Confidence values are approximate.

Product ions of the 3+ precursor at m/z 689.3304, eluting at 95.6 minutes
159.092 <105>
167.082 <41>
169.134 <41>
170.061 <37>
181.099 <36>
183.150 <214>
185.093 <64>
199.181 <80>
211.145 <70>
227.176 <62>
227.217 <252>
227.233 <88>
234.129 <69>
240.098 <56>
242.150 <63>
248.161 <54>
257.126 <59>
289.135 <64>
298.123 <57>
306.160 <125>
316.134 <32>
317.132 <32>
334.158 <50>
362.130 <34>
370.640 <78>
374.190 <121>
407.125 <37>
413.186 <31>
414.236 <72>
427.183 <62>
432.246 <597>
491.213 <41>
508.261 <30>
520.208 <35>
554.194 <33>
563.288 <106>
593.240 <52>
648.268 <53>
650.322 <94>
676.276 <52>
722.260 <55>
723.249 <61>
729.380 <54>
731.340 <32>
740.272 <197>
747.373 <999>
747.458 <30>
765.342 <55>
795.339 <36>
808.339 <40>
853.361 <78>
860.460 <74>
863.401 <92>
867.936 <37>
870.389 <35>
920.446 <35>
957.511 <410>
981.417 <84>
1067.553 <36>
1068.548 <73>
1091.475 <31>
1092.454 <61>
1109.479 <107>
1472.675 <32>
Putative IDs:
* WFGSDM[Oxidation]LQQPLPSMPSTK, probability 99%
Calculated mass: 2064.9649 Da; Precursor mass error: +2.2 ppm; Intensity explained: 71%; Backbone bonds with an ion: 12 of 17; Protein match: Eukaryotic translation initiation factor 4E transporter isoform X1 (eif4enif1, A0AC58JRD3); Protein positions: 916-933; Organism: Danio rerio
Explained peaks:
ion	m/z
immonium W	159.09
PS-H2O internal	167.08
PL-CO internal	183.15
PS internal	185.09
PL internal	211.15
LQ internal	242.15
y2	248.16
QQ internal	257.13
PSM-H2O internal	298.12
a2	306.16
PSM internal	316.13
b2	334.16
y7++	374.19
GSDM[Oxidation] internal	407.13
PSMP internal	413.19
y4-H2O	414.24
y4	432.25
y5	563.29
b5	593.24
y6	650.32
b6-CH4SO	676.28
b6-H2O	722.26
b6	740.27
y7	747.37
b7	853.36
y8	860.46
y9	957.51
b8	981.42
y10-H2O	1067.55
y10-NH3	1068.55
b9-H2O	1091.48
b9-NH3	1092.45
b9	1109.48

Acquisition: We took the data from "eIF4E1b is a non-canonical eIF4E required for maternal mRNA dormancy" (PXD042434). Sample origin: Danio rerio. Enzyme used for proteolysis: trypsin. Precursors were fragmented using HCD.